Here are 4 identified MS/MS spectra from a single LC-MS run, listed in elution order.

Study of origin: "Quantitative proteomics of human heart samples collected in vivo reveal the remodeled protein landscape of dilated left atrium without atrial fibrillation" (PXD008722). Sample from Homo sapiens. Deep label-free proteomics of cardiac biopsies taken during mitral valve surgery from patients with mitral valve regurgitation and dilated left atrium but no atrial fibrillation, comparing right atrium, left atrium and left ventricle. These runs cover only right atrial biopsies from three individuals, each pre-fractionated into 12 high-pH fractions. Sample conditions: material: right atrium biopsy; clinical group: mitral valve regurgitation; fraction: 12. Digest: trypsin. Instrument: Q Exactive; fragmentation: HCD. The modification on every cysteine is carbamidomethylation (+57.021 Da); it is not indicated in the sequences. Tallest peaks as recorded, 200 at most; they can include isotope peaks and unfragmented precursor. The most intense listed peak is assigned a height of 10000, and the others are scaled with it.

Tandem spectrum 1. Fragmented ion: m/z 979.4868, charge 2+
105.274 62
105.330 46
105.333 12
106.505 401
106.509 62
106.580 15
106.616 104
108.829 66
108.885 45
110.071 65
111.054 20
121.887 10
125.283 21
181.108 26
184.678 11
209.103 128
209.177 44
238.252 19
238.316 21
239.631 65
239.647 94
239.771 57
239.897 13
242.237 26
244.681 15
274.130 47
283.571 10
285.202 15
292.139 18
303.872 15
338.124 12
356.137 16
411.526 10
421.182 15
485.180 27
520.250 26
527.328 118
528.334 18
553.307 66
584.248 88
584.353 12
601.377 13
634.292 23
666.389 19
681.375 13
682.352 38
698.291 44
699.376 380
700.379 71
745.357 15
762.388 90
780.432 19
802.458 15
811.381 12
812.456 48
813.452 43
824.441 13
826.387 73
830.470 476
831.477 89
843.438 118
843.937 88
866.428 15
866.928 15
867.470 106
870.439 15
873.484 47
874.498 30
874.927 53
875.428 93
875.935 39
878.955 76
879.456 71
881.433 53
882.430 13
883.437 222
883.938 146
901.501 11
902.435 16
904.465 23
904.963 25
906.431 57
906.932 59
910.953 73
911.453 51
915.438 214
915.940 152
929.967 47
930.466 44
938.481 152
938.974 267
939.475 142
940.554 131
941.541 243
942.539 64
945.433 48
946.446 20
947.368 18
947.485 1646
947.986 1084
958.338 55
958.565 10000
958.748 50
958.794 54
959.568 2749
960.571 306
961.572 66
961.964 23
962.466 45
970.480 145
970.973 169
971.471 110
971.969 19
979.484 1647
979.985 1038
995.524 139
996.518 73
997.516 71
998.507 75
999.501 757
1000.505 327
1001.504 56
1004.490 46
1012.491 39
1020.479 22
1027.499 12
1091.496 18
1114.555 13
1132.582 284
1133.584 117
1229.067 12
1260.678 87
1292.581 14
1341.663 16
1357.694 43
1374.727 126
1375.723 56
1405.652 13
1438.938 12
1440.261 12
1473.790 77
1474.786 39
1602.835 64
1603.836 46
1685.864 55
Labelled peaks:
y4: 553.307
y5: 666.389
y6: 780.432
y7: 867.470
y8: 995.524
y9: 1132.582
y10: 1260.678
y11: 1374.727
y12: 1473.790
y13: 1602.835
y14(2+): 875.428
y15(2+): 910.953
b2: 209.103
b3: 356.137
b4: 485.180
b5: 584.248
b6: 698.291
b7: 826.387
b9: 1091.496
b11: 1292.581
b12: 1405.652
b15(2+): 906.431
y2-H2O: 285.202
y11-NH3: 1357.694
y14-CH4SO: 1685.864
y14-CH4SO(2+): 843.438
y14-H2O(2+): 866.428
y15-CH4SO(2+): 878.955
y15-NH3(2+): 902.435
b3-CH4SO: 292.139
b3-H2O: 338.124
b4-CH4SO: 421.182
b5-CH4SO: 520.250
b6-CH4SO: 634.292
b7-CH4SO: 762.388
b8-H2O: 945.433
b12-CH4SO: 1341.663
a2: 181.108
precursor-CH4SO(2+): 947.485
precursor-H2O(2+): 970.480
precursor(2+): 979.484
imm(H): 110.071
y14-CH4SO(2+) M+1: 843.937
y14-H2O(2+) M+1: 866.928
y14(2+) M+1: 875.935
y15-CH4SO(2+) M+1: 879.456
b15(2+) M+1: 906.932
y15(2+) M+1: 911.453
precursor-CH4SO(2+) M+1: 947.986
precursor-H2O(2+) M+1: 970.973
precursor-H2O(2+) M+2: 971.471
precursor-H2O(2+) M+3: 971.969
precursor(2+) M+1: 979.985
y9 M+1: 1133.584
y11 M+1: 1375.723
y12 M+1: 1474.786
y13 M+1: 1603.836
First choice: HAM[Oxidation]EVNKHQSNISYRK
Match confidence: 90%
Modified residues: oxidation on M3
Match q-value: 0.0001
Order not shown by the fragments: S13-R15

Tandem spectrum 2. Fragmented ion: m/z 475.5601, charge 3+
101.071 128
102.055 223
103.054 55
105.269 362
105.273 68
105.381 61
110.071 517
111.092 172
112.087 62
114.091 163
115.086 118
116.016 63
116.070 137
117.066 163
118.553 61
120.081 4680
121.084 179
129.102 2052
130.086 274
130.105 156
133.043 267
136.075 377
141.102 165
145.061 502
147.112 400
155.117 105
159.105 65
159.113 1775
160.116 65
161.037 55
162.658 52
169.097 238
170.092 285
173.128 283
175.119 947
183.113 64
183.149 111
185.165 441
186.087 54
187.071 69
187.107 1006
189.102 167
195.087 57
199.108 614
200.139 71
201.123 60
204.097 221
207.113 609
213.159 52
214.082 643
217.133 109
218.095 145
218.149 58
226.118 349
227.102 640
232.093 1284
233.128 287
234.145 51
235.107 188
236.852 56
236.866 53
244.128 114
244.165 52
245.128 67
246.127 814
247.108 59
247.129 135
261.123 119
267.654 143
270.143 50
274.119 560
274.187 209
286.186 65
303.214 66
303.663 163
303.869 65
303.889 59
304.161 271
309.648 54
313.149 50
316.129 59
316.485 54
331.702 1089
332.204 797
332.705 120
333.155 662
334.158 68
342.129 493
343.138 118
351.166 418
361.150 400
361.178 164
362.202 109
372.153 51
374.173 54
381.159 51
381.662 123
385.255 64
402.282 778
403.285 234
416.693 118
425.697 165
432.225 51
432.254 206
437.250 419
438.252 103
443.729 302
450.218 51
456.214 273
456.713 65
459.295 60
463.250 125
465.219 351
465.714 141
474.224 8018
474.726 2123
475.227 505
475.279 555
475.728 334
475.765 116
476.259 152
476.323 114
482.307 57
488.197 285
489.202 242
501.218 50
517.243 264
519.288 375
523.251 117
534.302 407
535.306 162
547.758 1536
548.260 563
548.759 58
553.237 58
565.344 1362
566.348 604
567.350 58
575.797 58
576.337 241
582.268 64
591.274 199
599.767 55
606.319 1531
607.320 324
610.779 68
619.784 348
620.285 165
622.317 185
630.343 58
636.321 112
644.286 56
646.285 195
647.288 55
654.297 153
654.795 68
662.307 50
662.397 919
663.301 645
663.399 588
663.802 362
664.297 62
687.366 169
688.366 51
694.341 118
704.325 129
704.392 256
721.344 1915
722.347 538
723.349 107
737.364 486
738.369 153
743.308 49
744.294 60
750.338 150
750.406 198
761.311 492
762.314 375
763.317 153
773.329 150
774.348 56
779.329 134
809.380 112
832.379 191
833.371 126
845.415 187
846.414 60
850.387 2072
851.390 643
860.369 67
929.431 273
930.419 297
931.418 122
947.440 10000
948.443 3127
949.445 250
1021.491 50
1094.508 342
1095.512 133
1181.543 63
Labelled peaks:
y1: 175.119
y2: 304.161
y3: 432.254
y4: 519.288
y5: 606.319
y5(2+): 303.663
y6: 721.344
y6(2+): 361.178
y7: 850.387
y7(2+): 425.697
y8: 947.440
y9: 1094.508
y9(2+): 547.758
y10: 1181.543
y10(2+): 591.274
y11(2+): 619.784
y12(2+): 663.301
b2: 187.107
b3: 244.128
b7: 704.325
y7-H2O: 832.379
y7-H2O(2+): 416.693
y8-H2O: 929.431
y8-NH3: 930.419
y8-H2O(2+): 465.219
y8-NH3(2+): 465.714
y10-H2O(2+): 582.268
y11-H2O(2+): 610.779
y12-H2O(2+): 654.297
b2-H2O: 169.097
b3-H2O: 226.118
b4-H2O: 313.149
a2: 159.113
SG-CO internal: 117.066
SG internal: 145.061
PE-CO internal: 199.108
SF-CO internal: 207.113
SGS-H2O internal: 214.082
FP-CO internal: 217.133
PE internal: 227.102
SGS internal: 232.093
SF internal: 235.107
FP internal: 245.128
PED internal: 342.129
FPE internal: 374.173
PEDSSK internal: 644.286
imm(E): 102.055
imm(R-NH3): 112.087
imm(F): 120.081
imm(F) M+1: 121.084
a2 M+1: 160.116
y9(2+) M+1: 548.260
y9(2+) M+2: 548.759
y5 M+1: 607.320
y11(2+) M+1: 620.285
y12-H2O(2+) M+1: 654.795
y12(2+) M+1: 663.802
y12(2+) M+2: 664.297
y6 M+1: 722.347
y6 M+2: 723.349
y7 M+1: 851.390
y8-NH3 M+1: 931.418
y8 M+1: 948.443
y8 M+2: 949.445
y9 M+1: 1095.512
First choice: VSGSFPEDSSKER
Match confidence: 99%
Modified residues: none
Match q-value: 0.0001
Order not shown by the fragments: none
Apparently also in the isolation window: CLKDEDPYVRK [z=3] - y1 147.112, b2 274.119, y2 303.214, y3 402.282, b4 517.243, y4 565.344, b5 646.285, y5 662.397, b6 761.311, y8 1021.491

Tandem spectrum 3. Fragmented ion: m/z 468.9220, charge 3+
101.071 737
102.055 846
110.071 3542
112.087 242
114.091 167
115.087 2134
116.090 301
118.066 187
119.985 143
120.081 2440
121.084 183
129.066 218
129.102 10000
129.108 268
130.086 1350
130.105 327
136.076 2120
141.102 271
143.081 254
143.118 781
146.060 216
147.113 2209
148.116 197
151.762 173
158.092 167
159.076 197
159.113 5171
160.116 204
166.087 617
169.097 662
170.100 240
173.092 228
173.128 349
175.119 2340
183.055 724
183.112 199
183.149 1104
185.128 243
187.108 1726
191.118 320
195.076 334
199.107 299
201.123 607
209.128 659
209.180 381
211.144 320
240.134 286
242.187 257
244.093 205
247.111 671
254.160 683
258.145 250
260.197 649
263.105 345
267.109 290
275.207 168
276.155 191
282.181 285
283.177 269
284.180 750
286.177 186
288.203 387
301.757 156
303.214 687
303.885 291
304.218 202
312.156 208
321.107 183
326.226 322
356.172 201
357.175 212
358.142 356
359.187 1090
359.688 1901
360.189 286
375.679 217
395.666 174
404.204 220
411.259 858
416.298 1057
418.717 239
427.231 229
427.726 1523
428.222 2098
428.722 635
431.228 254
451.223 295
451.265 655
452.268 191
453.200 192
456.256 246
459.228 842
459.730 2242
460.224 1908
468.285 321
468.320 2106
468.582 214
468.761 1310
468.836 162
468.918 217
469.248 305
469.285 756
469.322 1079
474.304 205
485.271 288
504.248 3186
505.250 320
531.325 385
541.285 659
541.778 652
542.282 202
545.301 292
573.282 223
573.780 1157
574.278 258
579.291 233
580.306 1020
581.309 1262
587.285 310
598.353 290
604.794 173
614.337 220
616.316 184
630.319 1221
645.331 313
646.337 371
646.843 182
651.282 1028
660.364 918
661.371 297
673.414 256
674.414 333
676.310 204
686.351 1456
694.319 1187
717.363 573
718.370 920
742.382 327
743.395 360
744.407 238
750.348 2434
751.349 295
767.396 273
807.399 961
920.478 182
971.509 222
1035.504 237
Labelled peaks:
y1: 147.113
y2: 303.214
y4: 579.291
y5: 694.319
y6: 807.399
y6(2+): 404.204
y7: 920.478
y8: 1035.504
y10(2+): 646.337
y10(3+): 431.228
b2: 242.187
b4: 485.271
b5: 598.353
y1-H2O: 129.102
y1-NH3: 130.086
y5-CH4SO: 630.319
y5-H2O: 676.310
y8-CH4SO: 971.509
y9-H2O(2+): 573.282
y9-NH3(2+): 573.780
y10-CH4SO(2+): 614.337
precursor(3+): 468.918
imm(Q): 101.071
imm(E): 102.055
imm(R-NH3): 112.087
y1-H2O M+1: 130.105
y1 M+1: 148.116
y2 M+1: 304.218
precursor(3+) M+1: 469.248
y9-NH3(2+) M+1: 574.278
y10(2+) M+1: 646.843
First choice: LKQDILDEM[Oxidation]RK
Match confidence: 90%
Modified residues: oxidation on M9
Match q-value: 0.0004
Order not shown by the fragments: E8-M9

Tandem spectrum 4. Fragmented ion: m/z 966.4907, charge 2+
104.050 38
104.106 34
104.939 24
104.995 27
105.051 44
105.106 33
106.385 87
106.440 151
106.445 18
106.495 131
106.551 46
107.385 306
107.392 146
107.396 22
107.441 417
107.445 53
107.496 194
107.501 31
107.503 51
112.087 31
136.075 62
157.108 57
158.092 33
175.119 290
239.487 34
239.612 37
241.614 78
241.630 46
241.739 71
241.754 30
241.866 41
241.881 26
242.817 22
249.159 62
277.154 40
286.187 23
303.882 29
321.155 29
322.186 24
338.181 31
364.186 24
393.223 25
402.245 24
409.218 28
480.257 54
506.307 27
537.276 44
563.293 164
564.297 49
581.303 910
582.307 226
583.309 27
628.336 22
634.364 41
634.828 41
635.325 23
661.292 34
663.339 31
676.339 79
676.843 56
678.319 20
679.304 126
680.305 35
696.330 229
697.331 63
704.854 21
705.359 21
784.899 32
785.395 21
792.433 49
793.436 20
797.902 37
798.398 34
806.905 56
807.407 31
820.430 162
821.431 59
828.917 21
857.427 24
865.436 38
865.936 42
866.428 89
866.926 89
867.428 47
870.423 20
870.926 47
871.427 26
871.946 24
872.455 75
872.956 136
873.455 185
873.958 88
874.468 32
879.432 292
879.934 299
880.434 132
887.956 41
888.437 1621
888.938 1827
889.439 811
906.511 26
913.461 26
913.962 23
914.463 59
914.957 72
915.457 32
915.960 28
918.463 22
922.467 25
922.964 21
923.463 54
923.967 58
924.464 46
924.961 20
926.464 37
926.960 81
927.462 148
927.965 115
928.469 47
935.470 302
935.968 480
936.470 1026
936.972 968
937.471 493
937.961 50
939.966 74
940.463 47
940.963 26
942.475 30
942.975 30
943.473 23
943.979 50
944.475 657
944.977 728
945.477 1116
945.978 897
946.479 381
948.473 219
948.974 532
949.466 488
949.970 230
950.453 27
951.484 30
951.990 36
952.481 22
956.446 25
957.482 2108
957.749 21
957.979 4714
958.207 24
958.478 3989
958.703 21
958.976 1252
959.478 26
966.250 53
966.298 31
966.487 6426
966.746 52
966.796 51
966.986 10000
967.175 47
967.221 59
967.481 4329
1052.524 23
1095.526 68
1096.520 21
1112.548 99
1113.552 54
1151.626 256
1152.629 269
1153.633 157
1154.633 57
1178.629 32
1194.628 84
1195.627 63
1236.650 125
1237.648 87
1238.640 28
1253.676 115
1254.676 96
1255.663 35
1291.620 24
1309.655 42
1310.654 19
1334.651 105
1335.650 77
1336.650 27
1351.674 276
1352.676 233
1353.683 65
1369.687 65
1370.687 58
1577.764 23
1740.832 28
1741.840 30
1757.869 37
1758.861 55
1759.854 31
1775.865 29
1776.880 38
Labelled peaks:
y1: 175.119
y2: 338.181
y3: 409.218
y4: 480.257
y5: 581.303
y6: 696.330
y9: 1112.548
y10(2+): 634.828
y11(2+): 663.339
y14(2+): 784.899
b2: 277.154
b3: 364.186
b8: 820.430
b11: 1236.650
b12: 1351.674
b12(2+): 676.339
b15(2+): 797.902
b16: 1757.869
b16(2+): 879.432
y1-H2O: 157.108
y1-NH3: 158.092
y2-NH3: 321.155
y5-H2O: 563.293
y6-H2O: 678.319
y6-NH3: 679.304
y9-NH3: 1095.526
y12-H2O(2+): 704.854
b12-NH3: 1334.651
b15-NH3: 1577.764
b16-NH3: 1740.832
b16-H2O(2+): 870.423
b16-NH3(2+): 870.926
a2: 249.159
a8: 792.433
precursor-H2O(2+): 957.482
precursor-NH3(2+): 957.979
precursor(2+): 966.487
imm(R-NH3): 112.087
imm(Y): 136.075
y5-H2O M+1: 564.297
y5 M+1: 582.307
y5 M+2: 583.309
y10(2+) M+1: 635.325
b12(2+) M+1: 676.843
y6-NH3 M+1: 680.305
y6 M+1: 697.331
y12-H2O(2+) M+1: 705.359
y14(2+) M+1: 785.395
a8 M+1: 793.436
b15(2+) M+1: 798.398
b8 M+1: 821.431
b16-NH3(2+) M+1: 871.427
b16(2+) M+1: 879.934
b16(2+) M+2: 880.434
precursor-NH3(2+) M+1: 958.478
precursor-NH3(2+) M+2: 958.976
precursor-NH3(2+) M+3: 959.478
precursor(2+) M+1: 966.986
precursor(2+) M+2: 967.481
y9 M+1: 1113.552
b11 M+1: 1237.648
b12-NH3 M+1: 1335.650
b12-NH3 M+2: 1336.650
b12 M+1: 1352.676
b12 M+2: 1353.683
b16-NH3 M+1: 1741.840
b16 M+1: 1758.861
b16 M+2: 1759.854
First choice: YLSAATGRPYRDTAAYR
Match confidence: 90%
Modified residues: none
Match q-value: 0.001
Order not shown by the fragments: Y1-L2, A4-T6, P9-R11